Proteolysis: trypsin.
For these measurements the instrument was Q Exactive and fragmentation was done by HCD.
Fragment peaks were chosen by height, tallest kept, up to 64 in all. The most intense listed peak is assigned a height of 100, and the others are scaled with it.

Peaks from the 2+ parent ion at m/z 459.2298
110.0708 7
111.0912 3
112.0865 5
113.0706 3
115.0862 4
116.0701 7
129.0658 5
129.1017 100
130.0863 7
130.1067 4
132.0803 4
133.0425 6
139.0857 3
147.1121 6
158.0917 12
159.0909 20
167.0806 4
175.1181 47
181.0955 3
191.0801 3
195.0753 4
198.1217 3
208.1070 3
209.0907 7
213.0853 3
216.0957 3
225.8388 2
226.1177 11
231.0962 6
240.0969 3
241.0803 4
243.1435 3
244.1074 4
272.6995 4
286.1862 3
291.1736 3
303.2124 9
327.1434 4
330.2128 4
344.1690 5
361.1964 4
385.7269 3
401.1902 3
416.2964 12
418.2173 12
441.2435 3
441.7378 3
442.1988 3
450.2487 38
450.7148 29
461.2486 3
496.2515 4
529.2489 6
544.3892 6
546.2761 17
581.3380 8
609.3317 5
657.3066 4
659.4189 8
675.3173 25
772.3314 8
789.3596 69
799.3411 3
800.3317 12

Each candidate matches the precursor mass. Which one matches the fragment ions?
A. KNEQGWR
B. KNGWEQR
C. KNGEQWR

The answer is A, KNEQGWR. A count of matched b and y ions gives 7 for A, 4 for B and 5 for C.

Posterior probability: 0.99
Marked peaks:
112.0865 → immonium R-NH3
158.0917 → y1-NH3
159.0909 → immonium W
175.1181 → y1
226.1177 → b2-NH3
243.1435 → b2
244.1074 → internal GW
344.1690 → y2-NH3
361.1964 → y2
401.1902 → y3-NH3
418.2173 → y3
450.7148 → p-NH3++
529.2489 → y4-NH3
546.2761 → y4
657.3066 → y5-H2O
675.3173 → y5
772.3314 → y6-NH3
789.3596 → y6